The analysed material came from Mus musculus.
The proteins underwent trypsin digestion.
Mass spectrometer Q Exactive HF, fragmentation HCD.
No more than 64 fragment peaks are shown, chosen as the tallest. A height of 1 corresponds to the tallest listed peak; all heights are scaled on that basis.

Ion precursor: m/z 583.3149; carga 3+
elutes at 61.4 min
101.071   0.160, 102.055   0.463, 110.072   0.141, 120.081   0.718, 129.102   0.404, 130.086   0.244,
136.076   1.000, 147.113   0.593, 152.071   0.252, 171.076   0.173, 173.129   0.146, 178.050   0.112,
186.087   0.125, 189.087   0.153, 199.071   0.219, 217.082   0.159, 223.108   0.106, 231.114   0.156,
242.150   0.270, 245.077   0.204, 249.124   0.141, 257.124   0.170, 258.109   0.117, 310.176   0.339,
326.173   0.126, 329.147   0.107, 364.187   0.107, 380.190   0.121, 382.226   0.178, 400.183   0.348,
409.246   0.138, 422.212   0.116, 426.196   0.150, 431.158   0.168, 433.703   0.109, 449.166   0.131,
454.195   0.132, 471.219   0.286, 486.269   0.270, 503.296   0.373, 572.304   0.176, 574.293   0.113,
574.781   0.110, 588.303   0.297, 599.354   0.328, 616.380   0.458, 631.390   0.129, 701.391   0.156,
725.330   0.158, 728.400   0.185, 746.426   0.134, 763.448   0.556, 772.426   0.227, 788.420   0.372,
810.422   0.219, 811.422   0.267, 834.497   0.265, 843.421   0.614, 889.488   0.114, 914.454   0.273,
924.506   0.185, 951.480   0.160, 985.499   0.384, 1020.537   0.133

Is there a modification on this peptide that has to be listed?
None to report.

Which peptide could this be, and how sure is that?
RISEIEDAAFLAREK
ID confidence: confident

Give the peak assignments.
ion	m/z
imm(E)	102.055
imm(F)	120.081
y(1)-H2O	129.102
y(1)-NH3	130.086
y(1)	147.113
DAA internal	258.109
y(6)++	382.226
b(7)++	422.212
b(4)	486.269
y(4)	503.296
b(5)	599.354
y(5)	616.380
b(6)	728.400
y(6)-NH3	746.426
y(6)	763.448
y(7)	834.497
b(7)	843.421
b(8)	914.454
b(9)	985.499
y(9)	1020.537

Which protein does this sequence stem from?
Erlin-1 (Erlin1, Q91X78), residues 243 to 257.

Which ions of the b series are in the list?
b4, b5, b6, b7, b8 and b9.

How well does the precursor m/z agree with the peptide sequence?
Calc. m/z 583.3161, error -2.0 ppm.